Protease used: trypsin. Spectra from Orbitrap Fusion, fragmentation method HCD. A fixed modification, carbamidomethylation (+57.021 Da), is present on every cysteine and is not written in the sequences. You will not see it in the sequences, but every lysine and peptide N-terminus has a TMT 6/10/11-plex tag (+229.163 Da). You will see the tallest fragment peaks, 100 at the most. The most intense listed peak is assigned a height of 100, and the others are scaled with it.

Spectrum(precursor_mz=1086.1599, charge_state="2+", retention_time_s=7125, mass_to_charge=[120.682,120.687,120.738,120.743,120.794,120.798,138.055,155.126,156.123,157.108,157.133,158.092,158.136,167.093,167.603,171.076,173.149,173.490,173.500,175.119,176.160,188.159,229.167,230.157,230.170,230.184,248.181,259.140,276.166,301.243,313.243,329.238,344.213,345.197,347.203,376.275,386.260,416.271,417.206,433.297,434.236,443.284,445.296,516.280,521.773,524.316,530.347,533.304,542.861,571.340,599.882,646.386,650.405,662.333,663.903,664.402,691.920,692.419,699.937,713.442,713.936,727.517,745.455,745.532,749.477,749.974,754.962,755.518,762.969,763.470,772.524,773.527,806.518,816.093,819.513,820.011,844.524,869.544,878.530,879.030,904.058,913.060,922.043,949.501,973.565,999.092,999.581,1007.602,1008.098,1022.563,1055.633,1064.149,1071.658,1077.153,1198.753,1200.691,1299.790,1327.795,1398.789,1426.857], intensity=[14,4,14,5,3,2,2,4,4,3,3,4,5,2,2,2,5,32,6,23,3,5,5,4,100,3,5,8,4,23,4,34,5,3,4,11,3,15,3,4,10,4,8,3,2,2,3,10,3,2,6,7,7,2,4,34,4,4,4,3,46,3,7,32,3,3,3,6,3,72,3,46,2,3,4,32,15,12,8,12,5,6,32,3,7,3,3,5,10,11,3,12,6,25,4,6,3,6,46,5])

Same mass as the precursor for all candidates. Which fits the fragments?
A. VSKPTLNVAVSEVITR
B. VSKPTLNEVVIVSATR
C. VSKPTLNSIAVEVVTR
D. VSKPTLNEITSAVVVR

Choice B, VSKPTLNEVVIVSATR. The b and y ion matches total 12 for A, 25 for B, 13 for C and 14 for D.

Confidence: near certain
Peaks accounted for: {"cleaved tag": 230.170, "b10++": 763.470, "y13": 1398.789, "b3": 773.527, "b9++": 713.936, "b1": 329.238, "b8++": 664.402, "y15++": 922.043, "a3": 745.532, "b11++": 820.011, "precursor-H2O++": 1077.153, "a1": 301.243, "y1": 175.119, "b2": 416.271, "y8": 844.524, "y14++ isotope": 879.030, "b12++": 869.544, "y4": 434.236, "y5": 533.304, "y14++": 878.530, "internal SK": 445.296, "y2-NH3": 259.140, "y7": 745.455, "y9": 973.565, "y6": 646.386, "y11": 1200.691, "b8": 1327.795, "b3-H2O": 755.518, "b13++": 913.060, "b13-H2O++": 904.058, "b9": 1426.857, "y1-NH3": 158.092, "y2": 276.166, "y3": 347.203, "b7": 1198.753, "y5-NH3": 516.280, "y4-NH3": 417.206, "y1-H2O": 157.108, "b10-NH3++": 754.962}